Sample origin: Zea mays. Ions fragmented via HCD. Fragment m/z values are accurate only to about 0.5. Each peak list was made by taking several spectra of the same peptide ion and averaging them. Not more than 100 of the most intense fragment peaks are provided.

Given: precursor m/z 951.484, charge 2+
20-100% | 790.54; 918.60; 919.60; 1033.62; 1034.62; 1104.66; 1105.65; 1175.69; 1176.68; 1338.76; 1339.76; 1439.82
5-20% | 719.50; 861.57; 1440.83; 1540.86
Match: FTLTTYAAN(deam)GAAITAASTR 99%
Modified residues: deamidation on N9
Calculated monoisotopic mass: 1900.9531 Da
Share of listed intensity explained: 100%
Cleavages seen: 10 of 18
Matched peaks: y7 at 719.50, y8 at 790.54, y9 at 861.57, y10 at 918.60, y10 iso1 at 919.60, y11 at 1033.62, y11 iso1 at 1034.62, y12 at 1104.66, y12 iso1 at 1105.65, y13 at 1175.69, y13 iso1 at 1176.68, y14 at 1338.76, y14 iso1 at 1339.76, y15 at 1439.82, y15 iso1 at 1440.83, y16 at 1540.86